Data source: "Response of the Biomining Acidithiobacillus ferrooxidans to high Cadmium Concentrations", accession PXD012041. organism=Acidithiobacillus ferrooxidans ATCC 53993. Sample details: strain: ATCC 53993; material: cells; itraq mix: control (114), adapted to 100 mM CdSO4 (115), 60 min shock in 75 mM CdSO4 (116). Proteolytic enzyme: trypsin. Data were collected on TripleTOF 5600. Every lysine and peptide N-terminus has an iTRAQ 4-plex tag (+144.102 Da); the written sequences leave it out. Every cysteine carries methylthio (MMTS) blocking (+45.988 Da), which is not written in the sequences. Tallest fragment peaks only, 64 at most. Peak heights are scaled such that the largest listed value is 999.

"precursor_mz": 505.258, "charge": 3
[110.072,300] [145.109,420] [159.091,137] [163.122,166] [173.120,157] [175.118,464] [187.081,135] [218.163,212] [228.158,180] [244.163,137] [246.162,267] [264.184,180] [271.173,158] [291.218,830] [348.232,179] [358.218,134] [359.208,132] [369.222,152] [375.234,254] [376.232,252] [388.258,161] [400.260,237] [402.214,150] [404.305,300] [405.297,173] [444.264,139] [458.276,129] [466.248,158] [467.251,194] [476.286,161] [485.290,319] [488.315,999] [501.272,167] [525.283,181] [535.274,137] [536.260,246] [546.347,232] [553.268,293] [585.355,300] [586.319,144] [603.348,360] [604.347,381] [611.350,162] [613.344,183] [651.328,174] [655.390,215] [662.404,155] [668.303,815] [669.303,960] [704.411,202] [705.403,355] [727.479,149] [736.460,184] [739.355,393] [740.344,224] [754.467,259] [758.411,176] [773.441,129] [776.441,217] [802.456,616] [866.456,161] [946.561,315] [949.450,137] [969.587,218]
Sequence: TYGSDAATDISLR
Probability correct: 0.99
Lower-ranked matches: none close
Intensity explained: 30% | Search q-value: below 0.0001 | Protein match: Alanine--tRNA ligase (alaS, A0A2W1KHL8) | Location: 263-275 | Protein's organism: Acidithiobacillus ferrooxidans
Fragment annotation:
[110.072,300](unassigned) [145.109,420](whole tag) [159.091,137](unassigned) [163.122,166](unassigned) [173.120,157](unassigned) [175.118,464](y1) [187.081,135](unassigned) [218.163,212](a1) [228.158,180](unassigned) [244.163,137](unassigned) [246.162,267](b1) [264.184,180](unassigned) [271.173,158](y2-17) [291.218,830](unassigned) [348.232,179](unassigned) [358.218,134](unassigned) [359.208,132](unassigned) [369.222,152](unassigned) [375.234,254](y3) [376.232,252](unassigned) [388.258,161](unassigned) [400.260,237](unassigned) [402.214,150](unassigned) [404.305,300](unassigned) [405.297,173](unassigned) [444.264,139](unassigned) [458.276,129](unassigned) [466.248,158](b3) [467.251,194](unassigned) [476.286,161](unassigned) [485.290,319](unassigned) [488.315,999](y4) [501.272,167](unassigned) [525.283,181](a4) [535.274,137](b4-18) [536.260,246](unassigned) [546.347,232](unassigned) [553.268,293](b4) [585.355,300](unassigned) [586.319,144](y5-17) [603.348,360](y5) [604.347,381](unassigned) [611.350,162](unassigned) [613.344,183](unassigned) [651.328,174](unassigned) [655.390,215](unassigned) [662.404,155](unassigned) [668.303,815](b5) [669.303,960](unassigned) [704.411,202](unassigned) [705.403,355](unassigned) [727.479,149](unassigned) [736.460,184](unassigned) [739.355,393](unassigned) [740.344,224](unassigned) [754.467,259](unassigned) [758.411,176](y7-17) [773.441,129](unassigned) [776.441,217](unassigned) [802.456,616](unassigned) [866.456,161](unassigned) [946.561,315](unassigned) [949.450,137](unassigned) [969.587,218](unassigned)